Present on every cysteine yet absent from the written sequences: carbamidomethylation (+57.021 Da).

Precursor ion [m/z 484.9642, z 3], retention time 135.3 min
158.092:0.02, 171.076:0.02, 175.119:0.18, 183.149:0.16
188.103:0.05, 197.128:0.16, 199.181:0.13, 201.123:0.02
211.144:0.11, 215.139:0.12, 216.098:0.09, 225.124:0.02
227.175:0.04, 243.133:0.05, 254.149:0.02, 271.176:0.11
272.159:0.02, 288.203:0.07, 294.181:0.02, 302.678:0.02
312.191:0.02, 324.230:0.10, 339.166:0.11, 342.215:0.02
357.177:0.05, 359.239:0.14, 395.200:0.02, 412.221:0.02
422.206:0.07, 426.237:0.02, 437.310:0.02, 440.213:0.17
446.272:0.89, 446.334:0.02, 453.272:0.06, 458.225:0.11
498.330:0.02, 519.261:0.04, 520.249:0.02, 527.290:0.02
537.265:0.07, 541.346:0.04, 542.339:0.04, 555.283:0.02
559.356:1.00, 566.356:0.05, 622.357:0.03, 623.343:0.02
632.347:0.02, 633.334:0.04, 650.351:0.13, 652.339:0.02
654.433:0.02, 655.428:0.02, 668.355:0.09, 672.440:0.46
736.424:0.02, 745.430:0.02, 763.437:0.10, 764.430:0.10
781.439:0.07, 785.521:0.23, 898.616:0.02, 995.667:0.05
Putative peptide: EINTPILILSALR [98%]
Mods: none
Chemical formula: C66H117N17O19
Matched intensity: 86%
Bonds covered: 11 of 12
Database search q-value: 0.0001
Protein match: DNA-binding response regulator (B9G79_02500, A0A1Z3N4W0)
Position in protein: 70-82
Species: Bdellovibrio bacteriovorus
Measured neutral mass: 1451.871 Da
Annotation:
- y1-NH3, 158.09
- y1, 175.12
- internal PI-CO, 183.15
- internal NT-CO, 188.10
- internal IL-CO, 199.18
- internal LS, 201.12
- internal PI, 211.14
- a2, 215.14
- internal NT, 216.10
- b2-H2O, 225.12
- internal IL, 227.18
- b2, 243.13
- internal LSA-H2O, 254.15
- y2-NH3, 271.18
- internal LSA, 272.16
- y2, 288.20
- internal TPI-H2O, 294.18
- internal TPI, 312.19
- internal PIL, 324.23
- b3-H2O, 339.17
- y3-NH3, 342.22
- b3, 357.18
- y3, 359.24
- internal INTP, 426.24
- internal PILI, 437.31
- b4-H2O, 440.21
- y4, 446.27
- b4, 458.23
- y9^2, 498.33
- b5-H2O, 537.27
- y5-H2O, 541.35
- b5, 555.28
- y5, 559.36
- b6-H2O, 650.35
- y6-H2O, 654.43
- b6, 668.36
- y6, 672.44
- b7-H2O, 763.44
- b7, 781.44
- y7, 785.52
- y8, 898.62
- y9, 995.67

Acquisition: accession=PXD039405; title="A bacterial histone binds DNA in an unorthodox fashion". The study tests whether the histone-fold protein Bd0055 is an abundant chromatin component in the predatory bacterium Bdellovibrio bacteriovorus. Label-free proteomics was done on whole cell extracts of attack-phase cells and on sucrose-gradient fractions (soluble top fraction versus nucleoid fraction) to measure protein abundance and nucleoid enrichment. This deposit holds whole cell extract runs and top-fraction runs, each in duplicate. Sample details: organism: Bdellovibrio bacteriovorus; material: cells; extract: whole cell extract; method: Q Exactive, HCD, 120 min gradient. The enzyme used for digestion was trypsin. The spectra were recorded with HCD fragmentation.